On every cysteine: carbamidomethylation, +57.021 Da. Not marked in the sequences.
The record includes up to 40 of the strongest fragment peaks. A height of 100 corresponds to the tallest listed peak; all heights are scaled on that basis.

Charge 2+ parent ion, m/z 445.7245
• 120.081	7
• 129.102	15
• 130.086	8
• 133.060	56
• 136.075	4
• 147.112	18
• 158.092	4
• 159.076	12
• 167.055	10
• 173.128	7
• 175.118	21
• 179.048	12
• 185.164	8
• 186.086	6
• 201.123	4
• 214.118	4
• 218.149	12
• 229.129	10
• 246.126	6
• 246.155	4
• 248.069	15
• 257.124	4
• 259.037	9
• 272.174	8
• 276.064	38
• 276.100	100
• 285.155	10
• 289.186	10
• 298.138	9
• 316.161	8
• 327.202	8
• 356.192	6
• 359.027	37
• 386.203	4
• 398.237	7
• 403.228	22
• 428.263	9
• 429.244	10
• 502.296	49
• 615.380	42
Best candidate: DCIVNAAK
Posterior probability: 0.99
Modified residues: only the fixed ones; Chemical formula: C36H63N11O13S; Calculated monoisotopic mass: 889.4328 Da; Error: +1.9 ppm; Intensity explained: 43%; Measured neutral mass: 889.434 Da
Marked peaks: {"y1": 147.11, "y2": 218.15, "y3": 289.19, "y4": 403.23, "y5": 502.30, "y6": 615.38, "b2": 276.06, "y1-H2O": 129.10, "y1-NH3": 130.09, "y2-NH3": 201.12, "y4-NH3": 386.20, "a2": 248.07, "int(NAA)": 257.12, "int(VNA)": 285.16, "int(IVN)": 327.20, "int(VNAA)": 356.19, "int(IVNA)": 398.24}

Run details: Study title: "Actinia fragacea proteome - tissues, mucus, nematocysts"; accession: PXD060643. organism=Actinia fragacea. Proteome survey of the sea anemone Actinia fragacea, comparing the venomous nematocyst extract with four tissues (acrorhagi, tentacles, mesenteric filaments, column) and mucus secretion. Nematocysts were isolated from pooled tentacles of specimen batches, and tissues and mucus were dissected from three specimens, to catalogue toxins, antimicrobial peptides and other bioactive proteins. Recorded for this sample: material: nematocysts; extract: SDT buffer protein extract, trypsin digest. The digest was prepared with trypsin. The spectra were recorded on Q Exactive HF.